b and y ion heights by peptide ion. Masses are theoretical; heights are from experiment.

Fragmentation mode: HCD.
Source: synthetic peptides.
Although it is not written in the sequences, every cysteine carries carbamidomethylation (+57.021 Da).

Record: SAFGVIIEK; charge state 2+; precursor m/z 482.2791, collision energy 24
147.113 4 y1; 159.076 43 b2; 276.155 5 y2;
306.145 9 b3; 363.166 4 b4; 389.239 8 y3;
403.245 73 y7(2+); 438.763 3 y8(2+); 462.235 3 b5;
502.324 17 y4; 575.319 2 b6; 601.392 12 y5;
658.413 71 y6; 805.482 100 y7; 876.519 3 y8

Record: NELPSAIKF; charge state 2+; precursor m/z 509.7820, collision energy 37
166.086 8 y1; 244.093 100 b2; 294.181 51 y2;
331.697 19 y6(2+); 357.177 33 b3; 407.265 9 y3;
478.302 5 y4; 565.334 10 y5; 662.387 40 y6;
775.471 8 y7

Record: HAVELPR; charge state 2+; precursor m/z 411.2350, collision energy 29
175.119 7 y1; 209.103 64 b2; 272.172 9 y2;
308.172 5 b3; 385.256 20 y3; 437.214 6 b4;
514.298 21 y4; 550.298 4 b5; 613.367 85 y5;
684.404 100 y6

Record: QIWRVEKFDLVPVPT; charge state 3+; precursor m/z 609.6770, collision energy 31
120.066 2 y1; 217.118 100 y2; 242.150 8 b2;
413.239 1 y4; 584.330 2 b4; 601.819 4 b9(2+);
658.362 5 b10(2+); 683.399 2 b5; 707.896 13 b11(2+);
756.422 23 b12(2+); 805.956 15 b13(2+); 812.441 8 b6;
940.536 3 b7; 1087.605 1 b8; 1202.632 2 b9;
1414.784 3 b11

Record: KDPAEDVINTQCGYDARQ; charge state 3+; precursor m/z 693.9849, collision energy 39
147.076 35 y1; 244.129 24 b2; 303.178 9 y2;
328.648 2 b6(2+); 374.215 100 y3; 412.219 5 b4;
489.242 27 y4; 541.262 9 b5; 542.269 3 b10(2+);
652.305 11 y5; 656.289 33 b6; 709.326 59 y6;
755.357 40 b7; 868.441 15 b8; 869.357 60 y7;
982.484 6 b9; 997.416 9 y8; 1098.463 6 y9;
1212.506 5 y10